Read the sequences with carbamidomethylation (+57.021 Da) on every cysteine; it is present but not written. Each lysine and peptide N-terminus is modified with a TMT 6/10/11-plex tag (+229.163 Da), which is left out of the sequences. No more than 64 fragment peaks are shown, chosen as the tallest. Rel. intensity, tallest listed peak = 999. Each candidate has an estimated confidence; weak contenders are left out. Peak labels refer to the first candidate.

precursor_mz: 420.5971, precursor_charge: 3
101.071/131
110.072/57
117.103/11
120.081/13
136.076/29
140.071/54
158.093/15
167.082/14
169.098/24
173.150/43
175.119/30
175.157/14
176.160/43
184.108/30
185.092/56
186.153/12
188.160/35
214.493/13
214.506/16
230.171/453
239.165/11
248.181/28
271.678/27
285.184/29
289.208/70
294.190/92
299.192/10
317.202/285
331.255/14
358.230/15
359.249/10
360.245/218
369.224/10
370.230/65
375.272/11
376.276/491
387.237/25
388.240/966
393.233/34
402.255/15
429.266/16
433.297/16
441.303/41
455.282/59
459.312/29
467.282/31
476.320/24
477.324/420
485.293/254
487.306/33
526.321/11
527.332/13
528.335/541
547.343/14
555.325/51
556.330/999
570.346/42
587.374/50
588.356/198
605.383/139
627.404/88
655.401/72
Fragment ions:
376.276	y1
477.324	y2
239.165	y2(2+)
605.383	y4
388.240	b2
655.401	b5
359.249	y1-NH3
459.312	y2-H2O
587.374	y4-H2O
588.356	y4-NH3
294.190	y4-H2O(2+)
370.230	b2-H2O
360.245	a2
627.404	a5
169.098	int. PA
230.171	whole tag
Possible peptides:
1. GTIGPAGTK (confidence 95%)
Theoretical neutral mass: 1258.7651 Da; Precursor error: +3.5 ppm; Bond coverage: 4 of 8; Measured neutral mass: 1258.769 Da

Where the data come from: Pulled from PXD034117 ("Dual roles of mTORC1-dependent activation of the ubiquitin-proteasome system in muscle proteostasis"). Sample organism: Mus musculus. Digestion enzyme: trypsin. Tandem mass spectra were obtained on Q Exactive HF.